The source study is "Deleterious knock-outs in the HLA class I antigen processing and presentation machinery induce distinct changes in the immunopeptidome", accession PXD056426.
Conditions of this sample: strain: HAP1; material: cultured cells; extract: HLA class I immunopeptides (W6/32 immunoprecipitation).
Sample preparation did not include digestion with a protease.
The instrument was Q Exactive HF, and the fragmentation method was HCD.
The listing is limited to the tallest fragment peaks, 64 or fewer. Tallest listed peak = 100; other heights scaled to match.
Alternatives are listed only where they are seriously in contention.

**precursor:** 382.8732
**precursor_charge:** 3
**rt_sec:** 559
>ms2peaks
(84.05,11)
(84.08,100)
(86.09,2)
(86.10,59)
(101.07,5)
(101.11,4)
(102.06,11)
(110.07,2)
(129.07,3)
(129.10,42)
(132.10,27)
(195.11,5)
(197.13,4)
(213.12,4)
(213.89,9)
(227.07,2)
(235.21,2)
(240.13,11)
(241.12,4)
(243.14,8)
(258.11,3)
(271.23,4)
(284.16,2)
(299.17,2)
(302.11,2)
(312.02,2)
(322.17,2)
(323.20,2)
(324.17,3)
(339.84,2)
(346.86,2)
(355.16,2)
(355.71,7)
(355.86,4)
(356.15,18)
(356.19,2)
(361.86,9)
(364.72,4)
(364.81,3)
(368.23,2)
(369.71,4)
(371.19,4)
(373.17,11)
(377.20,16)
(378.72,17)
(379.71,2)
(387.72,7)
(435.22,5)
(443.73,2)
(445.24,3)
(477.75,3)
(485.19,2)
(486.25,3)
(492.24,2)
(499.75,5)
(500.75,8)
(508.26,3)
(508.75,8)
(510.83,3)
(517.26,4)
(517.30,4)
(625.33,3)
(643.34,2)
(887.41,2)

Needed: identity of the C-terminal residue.
L/I (leucine or isoleucine).

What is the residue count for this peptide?
A total of 9 residues.

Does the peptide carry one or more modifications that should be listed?
None to report.

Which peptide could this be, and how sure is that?
KEDEKKQEL
How sure: 99%

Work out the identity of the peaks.
m/z 84.08: K-NH3 immonium
m/z 86.10: L/I immonium
m/z 132.10: y1
m/z 356.15: b3-NH3
m/z 378.72: y6-H2O^2+
m/z 377.20: precursor-NH3^3+
m/z 102.06: E immonium
m/z 373.17: b3
m/z 84.05: E-H2O immonium
m/z 240.13: b2-H2O
m/z 500.75: y8-H2O^2+
m/z 243.14: y2-H2O
m/z 387.72: y6^2+
m/z 101.07: Q immonium
m/z 435.22: b7-NH3^2+
m/z 499.75: b8-NH3^2+
m/z 241.12: b2-NH3
m/z 517.30: y4
m/z 101.11: a1
m/z 371.19: y3-H2O
m/z 445.24: y7^2+
m/z 258.11: int(QE)
m/z 508.26: b8^2+
m/z 379.71: b6^2+
m/z 443.73: b7^2+
m/z 485.19: b4-NH3
m/z 323.20: y5^2+
m/z 355.16: b3-H2O

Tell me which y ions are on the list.
y1, y4, y5, y6 and y7.

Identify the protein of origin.
Protein FAM13A (FAM13A, O94988), residues 752 to 760.

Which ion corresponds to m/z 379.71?
The ion at m/z 379.71 is b6^2+, corresponding to the first 6 residues (KEDEKK), charge 2+.

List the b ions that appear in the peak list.
b3, b6, b7 and b8.